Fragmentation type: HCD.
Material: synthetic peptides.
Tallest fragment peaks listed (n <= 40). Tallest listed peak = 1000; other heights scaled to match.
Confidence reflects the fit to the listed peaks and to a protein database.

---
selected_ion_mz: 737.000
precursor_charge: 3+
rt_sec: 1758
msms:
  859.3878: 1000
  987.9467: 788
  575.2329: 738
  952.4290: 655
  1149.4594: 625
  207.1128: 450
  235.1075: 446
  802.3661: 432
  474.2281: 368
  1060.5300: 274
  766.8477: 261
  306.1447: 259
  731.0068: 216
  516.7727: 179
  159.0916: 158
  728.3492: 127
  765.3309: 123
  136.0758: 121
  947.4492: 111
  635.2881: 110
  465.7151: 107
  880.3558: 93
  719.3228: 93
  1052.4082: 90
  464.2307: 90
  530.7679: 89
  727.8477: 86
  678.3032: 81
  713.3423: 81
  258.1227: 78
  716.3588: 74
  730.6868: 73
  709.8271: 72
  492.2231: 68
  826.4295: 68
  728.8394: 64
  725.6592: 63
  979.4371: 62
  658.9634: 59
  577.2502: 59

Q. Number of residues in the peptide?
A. Residues: 19.

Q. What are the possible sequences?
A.
1) AYAWNANRIPGDDSTC(cam)NQR, firm

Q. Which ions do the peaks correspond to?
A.
y15++: 859.3878
y17++: 987.9467
y10++: 575.2329
y16++: 952.4290
y10: 1149.4594
a2: 207.1128
b2: 235.1075
y14++: 802.3661
b8++: 474.2281
b9: 1060.5300
y13++: 766.8477
b3: 306.1447
immonium W: 159.0916
y6: 765.3309
immonium Y: 136.0758
b8: 947.4492
y16+++: 635.2881
b8-NH3++: 465.7151
y7: 880.3558
y9: 1052.4082
a4: 464.2307
b9++: 530.7679
y5: 678.3032
int. AW: 258.1227
y12++: 709.8271
b4: 492.2231
y17-NH3++: 979.4371
y17+++: 658.9634
y4: 577.2502